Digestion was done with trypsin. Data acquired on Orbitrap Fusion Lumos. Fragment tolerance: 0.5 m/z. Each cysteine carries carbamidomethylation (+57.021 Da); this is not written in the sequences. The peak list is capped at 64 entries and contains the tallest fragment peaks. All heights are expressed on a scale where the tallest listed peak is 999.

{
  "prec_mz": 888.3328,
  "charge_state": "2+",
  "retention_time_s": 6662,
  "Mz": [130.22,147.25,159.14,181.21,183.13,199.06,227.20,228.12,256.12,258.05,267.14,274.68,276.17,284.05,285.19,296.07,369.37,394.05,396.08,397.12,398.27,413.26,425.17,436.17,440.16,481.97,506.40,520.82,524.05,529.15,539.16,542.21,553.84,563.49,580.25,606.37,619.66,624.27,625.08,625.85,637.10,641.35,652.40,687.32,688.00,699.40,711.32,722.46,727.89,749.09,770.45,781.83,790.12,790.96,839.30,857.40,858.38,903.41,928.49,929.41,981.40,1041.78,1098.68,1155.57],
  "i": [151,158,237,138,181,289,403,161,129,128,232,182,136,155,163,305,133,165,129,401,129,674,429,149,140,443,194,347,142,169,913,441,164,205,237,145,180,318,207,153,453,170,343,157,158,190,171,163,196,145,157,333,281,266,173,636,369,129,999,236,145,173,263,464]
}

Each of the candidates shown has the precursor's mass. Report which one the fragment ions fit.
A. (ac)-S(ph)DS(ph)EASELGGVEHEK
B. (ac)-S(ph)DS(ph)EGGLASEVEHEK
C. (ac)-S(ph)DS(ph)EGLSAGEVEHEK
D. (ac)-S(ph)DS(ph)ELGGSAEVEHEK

Best fit: B
The matched b and y ions number 6 for A, 12 for B, 9 for C and 9 for D.

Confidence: 0.99
Labelled peaks: 147.25 [y1 +K]; 276.17 [y2 +E]; 413.26 [y3 +H]; 542.21 [y4 +E]; 641.35 [y5 +V]; 770.45 [y6 +E]; 857.40 [y7 +S]; 928.49 [y8 +A]; 1098.68 [y10 +GL]; 1155.57 [y11 +G]; 227.20 [b2-98]; 394.05 [b3-98]; 580.25 [b5-98]; 637.10 [b6-98]; 858.38 [y7 isotope]; 929.41 [y8 isotope]